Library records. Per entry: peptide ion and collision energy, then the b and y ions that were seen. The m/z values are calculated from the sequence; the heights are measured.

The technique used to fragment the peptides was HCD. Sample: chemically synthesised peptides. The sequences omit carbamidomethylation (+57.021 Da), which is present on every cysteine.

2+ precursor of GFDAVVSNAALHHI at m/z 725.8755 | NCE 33
132.102	3% = y(1)
205.097	26% = b(2)
269.161	29% = y(2)
320.124	100% = b(3)
391.161	71% = b(4)
406.220	39% = y(3)
431.730	2% = y(8)^2+
490.230	27% = b(5)
519.304	10% = y(4)
530.799	3% = y(10)^2+
566.317	7% = y(11)^2+
589.298	5% = b(6)
590.341	11% = y(5)
623.831	3% = y(12)^2+
660.328	3% = b(13)^2+
661.378	11% = y(6)
775.421	14% = y(7)
862.453	72% = y(8)
961.521	84% = y(9)
1060.590	24% = y(10)
1131.627	8% = y(11)
1246.654	7% = y(12)

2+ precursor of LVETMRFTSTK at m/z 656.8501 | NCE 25
147.113	58% = y(1)
213.160	52% = b(2)
248.160	25% = y(2)
335.193	19% = y(3)
342.202	9% = b(3)
436.240	5% = y(4)
486.253	36% = y(8)^2+
550.774	81% = y(9)^2+
583.309	7% = y(5)
600.308	56% = y(10)^2+
739.410	8% = y(6)
870.450	7% = y(7)
877.460	8% = b(7)
971.498	40% = y(8)
978.508	30% = b(8)
1065.540	25% = b(9)
1100.541	100% = y(9)
1166.587	42% = b(10)

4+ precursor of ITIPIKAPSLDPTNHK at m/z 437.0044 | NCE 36
147.113	17% = y(1)
215.139	43% = b(2)
284.172	21% = y(2)
298.661	35% = y(5)^2+
356.175	3% = y(6)^2+
398.215	17% = y(3)
425.276	2% = b(4)
499.262	23% = y(4)
504.759	11% = y(9)^2+
540.278	4% = y(10)^2+
596.315	100% = y(5)
604.325	6% = y(11)^2+
660.867	1% = y(12)^2+
709.394	5% = y(13)^2+
711.342	13% = y(6)
737.492	2% = b(7)
824.426	5% = y(7)
911.458	6% = y(8)
921.577	1% = b(9)
1008.511	26% = y(9)
1079.548	11% = y(10)
1207.643	4% = y(11)

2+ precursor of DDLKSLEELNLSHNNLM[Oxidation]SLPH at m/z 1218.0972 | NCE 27
156.077	10% = y(1)
253.130	100% = y(2)
344.145	2% = b(3)
366.214	5% = y(3)
453.246	8% = y(4)
472.240	2% = b(4)
559.272	5% = b(5)
600.281	6% = y(5)
672.356	3% = b(6)
713.365	2% = y(6)
801.399	6% = b(7)
827.408	4% = y(7)
918.460	2% = b(16)^2+
930.441	5% = b(8)
938.965	2% = y(16)^2+
941.451	7% = y(8)
982.481	7% = y(17)^2+
991.978	3% = b(17)^2+
1035.494	6% = b(18)^2+
1043.526	6% = b(9)
1046.528	6% = y(18)^2+
1078.510	10% = y(9)
1092.036	21% = b(19)^2+
1103.070	27% = y(19)^2+
1140.562	7% = b(20)^2+
1157.568	4% = b(10)
1160.584	7% = y(20)^2+
1165.542	12% = y(10)
1270.652	5% = b(11)
1278.626	4% = y(11)
1357.685	2% = b(12)
1392.669	4% = y(12)
1505.753	2% = y(13)

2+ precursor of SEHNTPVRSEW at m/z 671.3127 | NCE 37
205.097	18% = y(1)
217.082	6% = b(2)
354.141	51% = b(3)
387.201	4% = y(6)^2+
461.230	10% = b(8)^2+
468.184	21% = b(4)
563.275	26% = y(9)^2+
569.231	10% = b(5)
577.273	12% = y(4)
676.341	5% = y(5)
765.353	1% = b(7)
773.394	100% = y(6)
874.442	54% = y(7)
921.454	3% = b(8)
988.485	97% = y(8)
1125.544	11% = y(9)
1137.528	2% = b(10)